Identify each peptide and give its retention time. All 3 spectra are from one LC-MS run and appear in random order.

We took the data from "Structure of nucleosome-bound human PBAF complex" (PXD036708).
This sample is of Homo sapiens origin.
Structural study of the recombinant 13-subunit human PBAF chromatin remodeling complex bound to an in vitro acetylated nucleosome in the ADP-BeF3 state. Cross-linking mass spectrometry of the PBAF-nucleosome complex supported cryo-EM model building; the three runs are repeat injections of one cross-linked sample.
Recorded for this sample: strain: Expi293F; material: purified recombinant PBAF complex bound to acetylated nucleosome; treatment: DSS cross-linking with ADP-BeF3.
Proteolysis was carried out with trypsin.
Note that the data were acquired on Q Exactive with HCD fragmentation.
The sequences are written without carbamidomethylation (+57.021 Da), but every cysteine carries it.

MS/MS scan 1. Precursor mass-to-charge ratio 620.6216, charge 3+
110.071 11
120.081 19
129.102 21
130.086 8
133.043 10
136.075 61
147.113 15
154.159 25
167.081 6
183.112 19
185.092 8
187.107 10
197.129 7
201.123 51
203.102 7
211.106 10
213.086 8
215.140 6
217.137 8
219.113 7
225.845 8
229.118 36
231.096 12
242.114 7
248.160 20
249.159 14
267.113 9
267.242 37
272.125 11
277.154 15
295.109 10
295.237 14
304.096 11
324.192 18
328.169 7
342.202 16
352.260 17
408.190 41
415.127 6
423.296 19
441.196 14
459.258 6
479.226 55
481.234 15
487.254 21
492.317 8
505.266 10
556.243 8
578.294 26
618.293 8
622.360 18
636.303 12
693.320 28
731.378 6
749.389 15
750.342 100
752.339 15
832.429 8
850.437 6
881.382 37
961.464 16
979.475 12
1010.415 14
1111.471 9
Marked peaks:
y1 147.113
y2 248.160
y3 408.190
y4 479.226
y5 578.294
y6 693.320
y7 750.342
y8 881.382
y8 2+ 441.196
y9 1010.415
y10 1111.471
y10 2+ 556.243
b2 229.118
b3 342.202
b4 505.266
b5 636.303
b6 749.389
b7 850.437
b8 979.475
y1-H2O 129.102
y1-NH3 130.086
b2-H2O 211.106
b3-H2O 324.192
b4-H2O 487.254
b5-H2O 618.293
b6-H2O 731.378
b7-H2O 832.429
b8-H2O 961.464
a2 201.123
int LT-H2O 197.129
int TE-CO 203.102
int TE-H2O 213.086
int LT 215.140
int TE 231.096
int LY-CO 249.159
int GDV 272.125
int LY 277.154
int YM 295.109
int MGD 304.096
C(cam) immonium 133.043
Y immonium 136.075
Likeliest peptide: EVLYMLTEMGDVACTK
How sure: very strong, 99%
Other possibilities: none
Retention time: 93.0 min

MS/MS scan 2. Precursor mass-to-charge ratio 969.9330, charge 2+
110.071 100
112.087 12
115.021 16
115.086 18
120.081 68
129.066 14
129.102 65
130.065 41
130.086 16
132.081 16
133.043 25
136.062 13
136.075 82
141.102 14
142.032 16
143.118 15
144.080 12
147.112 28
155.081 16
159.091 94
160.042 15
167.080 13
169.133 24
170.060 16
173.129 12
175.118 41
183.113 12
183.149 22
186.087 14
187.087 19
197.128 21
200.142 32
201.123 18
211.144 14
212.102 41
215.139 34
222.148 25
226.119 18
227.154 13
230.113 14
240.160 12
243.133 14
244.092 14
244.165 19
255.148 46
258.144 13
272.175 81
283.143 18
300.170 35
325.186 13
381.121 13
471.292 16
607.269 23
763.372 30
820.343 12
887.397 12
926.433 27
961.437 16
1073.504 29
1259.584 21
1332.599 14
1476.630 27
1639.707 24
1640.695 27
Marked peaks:
y5 607.269
y6 763.372
y7 926.433
y8 1073.504
y9 1259.584
y11 1476.630
y12 1639.707
y12 2+ 820.343
b2 300.170
b9 1332.599
b13 2+ 887.397
a2 272.175
int YGC 381.121
R-NH3 immonium 112.087
F immonium 120.081
C(cam) immonium 133.043
Y immonium 136.075
W immonium 159.091
Likeliest peptide: WLYGCWFYRPNETF
How sure: very strong, 99%
Other possibilities: none
Retention time: 101.1 min

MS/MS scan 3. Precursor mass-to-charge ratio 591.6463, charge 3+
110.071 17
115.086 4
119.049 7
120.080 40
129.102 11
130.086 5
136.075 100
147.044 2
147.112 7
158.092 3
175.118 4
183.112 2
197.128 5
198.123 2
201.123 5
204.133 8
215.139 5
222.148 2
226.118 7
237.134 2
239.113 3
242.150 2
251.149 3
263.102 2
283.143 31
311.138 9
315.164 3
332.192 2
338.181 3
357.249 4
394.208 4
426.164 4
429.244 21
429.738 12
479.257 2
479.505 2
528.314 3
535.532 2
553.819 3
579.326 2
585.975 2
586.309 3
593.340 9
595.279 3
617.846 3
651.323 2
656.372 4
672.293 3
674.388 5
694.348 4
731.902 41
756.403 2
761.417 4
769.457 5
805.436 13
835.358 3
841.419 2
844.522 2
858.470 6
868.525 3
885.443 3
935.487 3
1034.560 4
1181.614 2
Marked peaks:
y1 147.112
y2 204.133
y3 332.192
y4 429.244
y5 528.314
y6 656.372
y7 769.457
y8 868.525
y10 2+ 553.819
y11 2+ 617.846
y12 2+ 674.388
y13 2+ 731.902
y14 2+ 805.436
b2 311.138
b3 426.164
y1-H2O 129.102
y1-NH3 130.086
y3-NH3 315.164
a2 283.143
precursor-NH3 3+ 585.975
int VP 197.128
int PQ-CO 198.123
int PQ 226.118
int HV 237.134
int TH 239.113
int LQ 242.150
int FD 263.102
int THV 338.181
H immonium 110.071
F immonium 120.080
Y immonium 136.075
precursor-NH3 3+ 13C 586.309
Likeliest peptide: YFDLQTHVIQVPQGK
How sure: very strong, 99%
Other possibilities: none
Retention time: 65.4 min